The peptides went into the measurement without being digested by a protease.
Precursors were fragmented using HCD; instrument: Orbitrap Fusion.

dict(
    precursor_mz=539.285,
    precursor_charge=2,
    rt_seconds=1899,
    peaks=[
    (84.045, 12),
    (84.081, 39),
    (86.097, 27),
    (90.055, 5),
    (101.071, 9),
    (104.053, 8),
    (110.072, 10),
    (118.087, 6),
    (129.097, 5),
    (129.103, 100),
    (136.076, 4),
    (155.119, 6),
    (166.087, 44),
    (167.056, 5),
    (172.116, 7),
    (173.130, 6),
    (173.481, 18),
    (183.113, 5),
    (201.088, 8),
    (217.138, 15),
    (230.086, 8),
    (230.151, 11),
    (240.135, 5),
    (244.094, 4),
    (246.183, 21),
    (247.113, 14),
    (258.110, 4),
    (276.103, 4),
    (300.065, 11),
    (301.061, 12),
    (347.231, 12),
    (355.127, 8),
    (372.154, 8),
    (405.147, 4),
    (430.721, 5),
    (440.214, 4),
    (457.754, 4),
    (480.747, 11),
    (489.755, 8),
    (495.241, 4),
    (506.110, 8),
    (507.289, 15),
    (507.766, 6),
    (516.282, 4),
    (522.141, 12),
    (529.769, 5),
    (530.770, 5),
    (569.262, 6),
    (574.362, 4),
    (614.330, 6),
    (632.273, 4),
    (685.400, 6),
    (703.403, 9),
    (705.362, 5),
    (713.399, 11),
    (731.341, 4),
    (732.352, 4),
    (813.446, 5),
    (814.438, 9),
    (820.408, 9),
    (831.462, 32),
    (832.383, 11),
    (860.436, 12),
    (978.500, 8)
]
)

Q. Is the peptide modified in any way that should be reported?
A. Yes. Modification(s): oxidation on M2.

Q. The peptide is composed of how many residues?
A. It has 9 residues.

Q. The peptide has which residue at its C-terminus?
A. Valine, V.

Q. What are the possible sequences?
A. VM(ox)QENITKV (confidence 0.99)

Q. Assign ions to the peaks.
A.
imm E-H2O 84.045
imm K-NH3 84.081
imm L/I 86.097
imm Q 101.071
imm M 104.053
y(1) 118.087
b(2)-CH4SO 183.113
y(2) 246.183
b(2) 247.113
y(3) 347.231
internal QEN 372.154
internal M(ox)QE 405.147
b(4)-CH4SO 440.214
y(8)-CH4SO^2 457.754
b(8)^2 480.747
y(8)^2 489.755
precursor-CH4SO^2 507.289
precursor-NH3^2 530.770
y(5) 574.362
y(6) 703.403
b(6) 731.341
y(7)-H2O 813.446
y(7)-NH3 814.438
y(7) 831.462
y(8) 978.500

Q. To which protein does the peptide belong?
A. Vesicle-associated membrane protein 4 (VAMP4, O75379), residues 66 to 74.